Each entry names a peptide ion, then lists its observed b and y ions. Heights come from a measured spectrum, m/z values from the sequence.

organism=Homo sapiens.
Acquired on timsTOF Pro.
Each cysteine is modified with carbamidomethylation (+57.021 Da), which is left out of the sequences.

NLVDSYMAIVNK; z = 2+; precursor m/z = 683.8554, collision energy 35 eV
1252.661 = 19 "y11" | 1139.577 = 100 "y10" | 1040.508 = 66 "y9" | 925.481 = 48 "y8" | 838.449 = 10 "y7" | 675.386 = 90 "y6"
544.345 = 72 "y5" | 473.308 = 59 "y4" | 360.224 = 87 "y3" | 327.203 = 89 "b3"

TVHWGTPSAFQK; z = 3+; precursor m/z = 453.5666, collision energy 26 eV
866.416 = 22 "b8" | 835.431 = 37 "y8" | 682.331 = 57 "b6" | 677.362 = 83 "y6" | 581.283 = 56 "b5" | 580.309 = 58 "y5"
524.262 = 32 "b4" | 493.277 = 29 "y4" | 422.240 = 40 "y3" | 339.184 = 100 "y6^2" | 338.182 = 51 "b3" | 275.171 = 27 "y2"

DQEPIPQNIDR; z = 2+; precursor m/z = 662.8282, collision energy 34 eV
1081.564 = 25 "y9" | 952.521 = 57 "y8" | 855.468 = 28 "y7" | 742.384 = 100 "y6" | 645.331 = 26 "y5" | 583.272 = 26 "b5"
373.135 = 35 "b3"

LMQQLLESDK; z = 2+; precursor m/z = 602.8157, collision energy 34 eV
1091.540 = 9 "y9" | 1058.519 = 29 "b9" | 960.500 = 33 "y8" | 943.492 = 38 "b8" | 832.441 = 51 "y7" | 727.417 = 26 "b6"
704.383 = 100 "y6" | 614.333 = 21 "b5" | 591.298 = 42 "y5" | 478.214 = 50 "y4" | 373.190 = 35 "b3" | 349.172 = 39 "y3"
262.140 = 39 "y2" | 245.132 = 39 "b2"

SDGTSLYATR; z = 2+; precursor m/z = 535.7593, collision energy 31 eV
868.452 = 100 "y8" | 811.431 = 64 "y7" | 710.383 = 62 "y6" | 623.351 = 95 "y5" | 510.267 = 46 "y4" | 448.167 = 54 "b5"
347.204 = 33 "y3"

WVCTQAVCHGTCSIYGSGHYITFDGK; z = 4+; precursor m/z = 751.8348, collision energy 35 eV
1280.073 = 54 "y23^2" | 1181.559 = 39 "y11" | 1165.520 = 45 "y21^2" | 1124.537 = 14 "y10" | 1080.467 = 57 "y19^2" | 1037.505 = 80 "y9"
1000.452 = 70 "y18^2" | 980.484 = 33 "y8" | 931.923 = 51 "y17^2" | 843.425 = 78 "y7" | 746.329 = 55 "b6" | 730.797 = 69 "b12^2"
680.361 = 29 "y6" | 672.815 = 99 "y12^2" | 567.277 = 33 "y5" | 562.772 = 67 "y10^2" | 547.233 = 37 "b4" | 446.186 = 62 "b3"
319.161 = 57 "y3" | 286.155 = 100 "b2"

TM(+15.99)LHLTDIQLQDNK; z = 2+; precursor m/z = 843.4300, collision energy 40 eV
1437.770 = 28 "y12" | 1187.627 = 70 "y10" | 1074.543 = 79 "y9" | 973.495 = 28 "y8" | 858.468 = 36 "y7" | 828.392 = 51 "b7"
745.384 = 100 "y6" | 617.325 = 12 "y5" | 612.317 = 33 "b5" | 504.241 = 35 "y4" | 499.233 = 41 "b4" | 376.183 = 53 "y3"

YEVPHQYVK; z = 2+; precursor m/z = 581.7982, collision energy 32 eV
999.526 = 15 "y8" | 917.415 = 17 "b7" | 870.483 = 21 "y7" | 771.415 = 100 "y6" | 754.352 = 22 "b6" | 674.362 = 25 "y5"
626.293 = 19 "b5" | 537.303 = 30 "y4" | 489.234 = 16 "b4" | 409.245 = 22 "y3" | 392.182 = 35 "b3" | 293.113 = 100 "b2"
246.181 = 26 "y2"

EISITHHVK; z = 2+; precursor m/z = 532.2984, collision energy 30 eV
934.547 = 28 "y8" | 917.484 = 32 "b8" | 821.463 = 100 "y7" | 818.416 = 33 "b7" | 734.431 = 53 "y6" | 681.357 = 40 "b6"
621.347 = 49 "y5" | 544.298 = 29 "b5" | 520.299 = 19 "y4" | 383.240 = 74 "y3"

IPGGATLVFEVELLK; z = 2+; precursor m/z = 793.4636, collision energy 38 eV
1318.762 = 26 "y12" | 1261.740 = 98 "y11" | 1190.703 = 60 "y10" | 976.571 = 83 "y8" | 877.503 = 72 "y7" | 709.424 = 100 "b8"
497.272 = 100 "b6"

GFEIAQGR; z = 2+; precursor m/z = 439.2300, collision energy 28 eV
673.363 = 77 "y6" | 544.320 = 100 "y5" | 431.236 = 26 "y4" | 360.199 = 75 "y3" | 334.140 = 62 "b3" | 232.140 = 65 "y2"